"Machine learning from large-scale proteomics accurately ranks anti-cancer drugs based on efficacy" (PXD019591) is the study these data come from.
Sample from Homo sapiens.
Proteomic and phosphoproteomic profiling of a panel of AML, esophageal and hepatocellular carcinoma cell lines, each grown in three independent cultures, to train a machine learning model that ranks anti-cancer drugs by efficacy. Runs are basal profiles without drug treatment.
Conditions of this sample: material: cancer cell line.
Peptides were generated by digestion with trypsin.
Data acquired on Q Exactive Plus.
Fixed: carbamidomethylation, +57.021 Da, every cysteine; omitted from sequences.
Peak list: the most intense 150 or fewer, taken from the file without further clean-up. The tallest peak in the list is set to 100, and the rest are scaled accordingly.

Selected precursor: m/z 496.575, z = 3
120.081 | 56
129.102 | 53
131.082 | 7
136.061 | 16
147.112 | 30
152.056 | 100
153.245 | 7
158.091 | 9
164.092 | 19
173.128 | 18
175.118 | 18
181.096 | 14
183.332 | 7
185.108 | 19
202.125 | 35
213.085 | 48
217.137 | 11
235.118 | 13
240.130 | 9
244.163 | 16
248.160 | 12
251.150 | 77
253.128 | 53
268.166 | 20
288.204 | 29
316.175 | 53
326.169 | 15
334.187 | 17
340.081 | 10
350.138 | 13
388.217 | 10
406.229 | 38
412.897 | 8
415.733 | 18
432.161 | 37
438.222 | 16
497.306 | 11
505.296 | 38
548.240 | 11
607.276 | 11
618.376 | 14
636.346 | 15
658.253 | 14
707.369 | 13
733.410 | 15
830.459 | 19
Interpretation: HLT[+79.9663]PEPDIVASTK
Assignment confidence: 0.99
Modified residues: phosphorylation on T3
Calculated monoisotopic mass: 1486.7069 Da
Explained intensity: 37%
Bonds covered: 9 of 12
From protein: WD repeat-containing protein 44 (WDR44, Q5JSH3)
Taxon: Homo sapiens
Measured neutral mass: 1486.703 Da
Matched peaks: 129.102 -> y1-H2O; 147.112 -> y1; 248.160 -> y2; 251.150 -> b2; 326.169 -> internal-PDI; 334.187 -> b3-H3PO4; 388.217 -> y4-H2O; 406.229 -> y4; 415.733 -> y8^2; 432.161 -> b3; 505.296 -> y5; 618.376 -> y6; 658.253 -> b5; 733.410 -> y7; 830.459 -> y8